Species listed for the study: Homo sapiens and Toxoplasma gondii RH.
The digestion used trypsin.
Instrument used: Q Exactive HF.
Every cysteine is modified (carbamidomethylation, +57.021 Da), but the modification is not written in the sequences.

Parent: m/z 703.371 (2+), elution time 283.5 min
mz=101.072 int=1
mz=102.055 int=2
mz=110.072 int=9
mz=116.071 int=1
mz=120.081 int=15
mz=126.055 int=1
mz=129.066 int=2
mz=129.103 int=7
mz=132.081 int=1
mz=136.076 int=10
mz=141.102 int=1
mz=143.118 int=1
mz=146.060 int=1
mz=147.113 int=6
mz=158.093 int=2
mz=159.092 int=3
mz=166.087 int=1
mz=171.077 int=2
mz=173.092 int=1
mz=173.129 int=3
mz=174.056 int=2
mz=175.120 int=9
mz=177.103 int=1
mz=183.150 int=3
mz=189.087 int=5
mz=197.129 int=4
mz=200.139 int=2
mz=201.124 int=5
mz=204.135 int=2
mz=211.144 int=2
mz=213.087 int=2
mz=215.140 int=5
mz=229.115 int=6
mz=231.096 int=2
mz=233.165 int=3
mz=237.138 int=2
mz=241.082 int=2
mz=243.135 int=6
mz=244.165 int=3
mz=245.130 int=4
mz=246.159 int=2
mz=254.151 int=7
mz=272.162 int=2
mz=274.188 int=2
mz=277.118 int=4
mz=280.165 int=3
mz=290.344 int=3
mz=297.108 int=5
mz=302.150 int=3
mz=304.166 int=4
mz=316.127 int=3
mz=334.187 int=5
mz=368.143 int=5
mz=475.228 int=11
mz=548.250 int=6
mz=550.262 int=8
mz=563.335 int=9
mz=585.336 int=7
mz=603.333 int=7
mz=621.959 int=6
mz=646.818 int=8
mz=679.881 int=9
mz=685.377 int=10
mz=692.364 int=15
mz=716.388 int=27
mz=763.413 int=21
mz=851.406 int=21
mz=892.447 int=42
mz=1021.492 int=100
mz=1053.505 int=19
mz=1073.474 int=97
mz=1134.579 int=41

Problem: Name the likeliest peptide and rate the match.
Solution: {"ASLLEEAEAFVAR": "99%"}

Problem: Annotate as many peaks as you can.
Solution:
  102.055 immonium E
  120.081 immonium F
  158.093 y1-NH3
  173.129 internal-SL-CO
  175.120 y1
  201.124 internal-SL
  215.140 internal-LE-CO
  243.135 internal-LE
  244.165 a3
  246.159 y2
  254.151 b3-H2O
  272.162 b3
  563.335 y5
  692.364 y6
  763.413 y7
  892.447 y8
  1021.492 y9
  1134.579 y10